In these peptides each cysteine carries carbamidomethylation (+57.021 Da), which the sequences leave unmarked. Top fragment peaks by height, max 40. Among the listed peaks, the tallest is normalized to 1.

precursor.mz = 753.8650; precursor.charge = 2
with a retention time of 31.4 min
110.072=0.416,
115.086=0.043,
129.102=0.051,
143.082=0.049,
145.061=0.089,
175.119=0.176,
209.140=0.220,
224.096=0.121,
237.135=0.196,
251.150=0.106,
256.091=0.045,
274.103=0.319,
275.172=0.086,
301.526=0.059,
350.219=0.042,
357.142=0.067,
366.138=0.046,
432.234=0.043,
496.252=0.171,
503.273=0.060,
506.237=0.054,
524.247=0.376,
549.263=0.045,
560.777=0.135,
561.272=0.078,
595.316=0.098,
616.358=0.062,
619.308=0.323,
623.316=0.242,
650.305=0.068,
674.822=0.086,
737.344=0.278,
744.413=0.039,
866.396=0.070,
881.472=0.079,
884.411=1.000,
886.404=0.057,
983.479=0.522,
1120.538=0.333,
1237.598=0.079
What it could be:
  SGEIHVFSTSTGER - 99%
Modifications: none
Matched intensity: 78%
Residues whose order the peaks leave open: S1-G2, S10-E13
Peak assignments: 175.119 is y1; 549.263 is y5; 650.305 is y6; 737.344 is y7; 884.411 is y8; 983.479 is y9; 1120.538 is y10; 560.777 is y10(2+); 145.061 is b2; 274.103 is b3; 524.247 is b5; 623.316 is b6; 866.396 is y8-H2O; 256.091 is b3-H2O; 506.237 is b5-H2O; 496.252 is a5; 595.316 is a6; 209.140 is internal HV-CO; 237.135 is internal HV; 251.150 is internal IH; 350.219 is internal IHV; 110.072 is imm H

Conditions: The sample is from Streptomyces peucetius subsp. caesius. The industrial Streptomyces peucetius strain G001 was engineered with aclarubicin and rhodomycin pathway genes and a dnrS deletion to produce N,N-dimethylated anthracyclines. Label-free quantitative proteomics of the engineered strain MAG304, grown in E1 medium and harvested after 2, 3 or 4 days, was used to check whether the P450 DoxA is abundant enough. Peptides were generated by digestion with trypsin. Instrument: Q Exactive HF, HCD.